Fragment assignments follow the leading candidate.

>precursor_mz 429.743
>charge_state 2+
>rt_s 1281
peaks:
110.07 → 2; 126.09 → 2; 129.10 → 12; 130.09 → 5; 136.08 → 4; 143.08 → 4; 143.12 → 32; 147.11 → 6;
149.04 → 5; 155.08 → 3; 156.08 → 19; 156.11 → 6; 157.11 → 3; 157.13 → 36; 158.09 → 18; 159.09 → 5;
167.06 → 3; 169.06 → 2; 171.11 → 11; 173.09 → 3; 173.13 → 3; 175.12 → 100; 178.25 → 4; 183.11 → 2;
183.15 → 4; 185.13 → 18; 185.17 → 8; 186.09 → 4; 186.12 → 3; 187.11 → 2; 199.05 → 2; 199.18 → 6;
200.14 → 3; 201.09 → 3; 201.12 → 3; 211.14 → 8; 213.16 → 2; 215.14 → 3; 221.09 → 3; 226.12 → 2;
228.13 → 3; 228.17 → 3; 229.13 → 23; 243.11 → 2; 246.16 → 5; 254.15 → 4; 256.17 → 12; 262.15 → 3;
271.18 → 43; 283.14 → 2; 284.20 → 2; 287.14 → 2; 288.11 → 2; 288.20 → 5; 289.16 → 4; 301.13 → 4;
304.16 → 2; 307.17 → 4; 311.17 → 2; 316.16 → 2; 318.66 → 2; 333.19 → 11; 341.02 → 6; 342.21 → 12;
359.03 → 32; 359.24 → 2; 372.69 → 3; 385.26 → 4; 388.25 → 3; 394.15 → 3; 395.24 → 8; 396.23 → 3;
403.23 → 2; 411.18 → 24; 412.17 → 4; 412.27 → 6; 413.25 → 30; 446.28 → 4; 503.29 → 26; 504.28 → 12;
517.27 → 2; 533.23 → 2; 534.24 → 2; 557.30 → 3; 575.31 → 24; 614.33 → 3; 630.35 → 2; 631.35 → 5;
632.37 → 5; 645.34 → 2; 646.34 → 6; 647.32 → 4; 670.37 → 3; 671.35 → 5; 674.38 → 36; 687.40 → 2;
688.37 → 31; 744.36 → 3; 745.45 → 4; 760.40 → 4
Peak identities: 143.12 -> a2, 157.11 -> y1-H2O, 158.09 -> y1-NH3, 171.11 -> b2, 175.12 -> y1, 200.14 -> a3, 228.13 -> b3, 243.11 -> internal-GQG, 262.15 -> y2, 307.17 -> y6-H2O 2+, 316.16 -> y3-NH3, 333.19 -> y3, 503.29 -> y5, 631.35 -> y6, 670.37 -> y7-H2O, 671.35 -> y7-NH3, 688.37 -> y7
Best match: GLGQGIASR
Estimated probability: 0.99
Elemental formula: C35H63N13O12; Calculated mass: 857.4719 Da; Intensity explained: 31%; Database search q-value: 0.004; Neutral mass: 857.471 Da; Order taken from the database: G1-L2, G5-I6

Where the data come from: Sample from Moorella thermoacetica ATCC 39073. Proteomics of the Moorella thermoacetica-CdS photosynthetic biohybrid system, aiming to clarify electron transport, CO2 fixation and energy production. Experimental condition: strain: ATCC 39073. The protease here was trypsin. Instrument = Orbitrap Fusion Lumos; fragmentation = HCD.